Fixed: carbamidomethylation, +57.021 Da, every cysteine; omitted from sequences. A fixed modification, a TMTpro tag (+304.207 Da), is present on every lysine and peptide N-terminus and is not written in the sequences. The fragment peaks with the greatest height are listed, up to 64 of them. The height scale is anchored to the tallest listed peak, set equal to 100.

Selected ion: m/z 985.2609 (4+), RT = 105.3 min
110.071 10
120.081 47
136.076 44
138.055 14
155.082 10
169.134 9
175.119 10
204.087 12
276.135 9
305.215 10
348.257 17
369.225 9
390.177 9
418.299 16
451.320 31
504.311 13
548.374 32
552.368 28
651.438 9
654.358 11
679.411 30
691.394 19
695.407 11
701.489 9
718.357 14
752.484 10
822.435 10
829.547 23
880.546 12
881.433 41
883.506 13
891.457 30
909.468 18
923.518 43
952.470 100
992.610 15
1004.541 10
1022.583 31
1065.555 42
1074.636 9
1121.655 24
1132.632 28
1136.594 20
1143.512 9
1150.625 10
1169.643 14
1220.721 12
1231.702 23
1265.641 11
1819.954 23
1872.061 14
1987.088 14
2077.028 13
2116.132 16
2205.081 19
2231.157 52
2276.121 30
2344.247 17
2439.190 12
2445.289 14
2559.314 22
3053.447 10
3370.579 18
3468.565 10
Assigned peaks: immonium F (120.081), immonium Y (136.076), y1 (175.119), tag ion (305.215), b2 (504.311), b5 (881.433), b6 (952.470), b7 (1065.555), y9 (1074.636), b8 (1136.594), b9 (1265.641), y13 (1872.061), y14 (1987.088), y15 (2116.132), y16 (2231.157), y17 (2344.247), y18 (2445.289)
Plausible peptides:
1. QAFDDAIAELDTLN[Deamidated]EDSYKDSTLIMQLLR: 98%
Modified residues: deamidation on N14; Share of listed intensity explained: 37%; From protein: 14-3-3 protein eta (Ywhah, P68511); Location: 199-227; Taxon: Rattus norvegicus; Neutral mass: 3937.014 Da; Stretches of unproven order: Q1-A2, F3-D5, L10-D11, S17-D20, S21-L28

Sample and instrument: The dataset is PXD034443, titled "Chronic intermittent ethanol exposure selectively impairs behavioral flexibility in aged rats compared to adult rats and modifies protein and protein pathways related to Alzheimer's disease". The sample was sourced from Rattus norvegicus. Recorded for this sample: material: hippocampus; time: aged (70 weeks old at start); tmt mix: ethanol gavage and water gavage rats; fraction: 23. The digest was prepared with trypsin. The peptides were measured on Q Exactive HF.